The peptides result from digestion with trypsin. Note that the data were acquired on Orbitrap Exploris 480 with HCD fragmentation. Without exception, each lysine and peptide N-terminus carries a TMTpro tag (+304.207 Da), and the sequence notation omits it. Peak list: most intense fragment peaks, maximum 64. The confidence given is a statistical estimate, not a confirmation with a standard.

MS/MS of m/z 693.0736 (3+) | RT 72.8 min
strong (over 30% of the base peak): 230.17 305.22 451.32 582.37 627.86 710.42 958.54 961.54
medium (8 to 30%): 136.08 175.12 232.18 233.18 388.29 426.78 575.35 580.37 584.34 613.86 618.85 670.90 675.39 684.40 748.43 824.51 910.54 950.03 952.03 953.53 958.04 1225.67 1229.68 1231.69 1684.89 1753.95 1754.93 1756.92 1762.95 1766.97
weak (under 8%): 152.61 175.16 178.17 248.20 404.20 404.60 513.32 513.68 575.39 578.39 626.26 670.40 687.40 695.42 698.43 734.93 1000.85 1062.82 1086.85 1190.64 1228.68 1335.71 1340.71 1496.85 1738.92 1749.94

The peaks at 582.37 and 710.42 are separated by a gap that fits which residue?
With a residue mass of 128.06, glutamine (Q) matches the gap of 128.05.

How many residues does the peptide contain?
The peptide has 10 residues.

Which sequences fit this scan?
KDNSNSLQMK, 0.99

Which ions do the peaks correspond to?
cleaved tag (305.22); b2++ (426.78); y1 (451.32); y2 (582.37); b5++ (584.34); b6-H2O++ (618.85); b6++ (627.86); b7-H2O++ (675.39); b7++ (684.40); p-NH3+++ (687.40); y3 (710.42); b8++ (748.43); y5 (910.54); y8 (1225.67)

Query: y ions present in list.
y1, y2, y3, y5 and y8.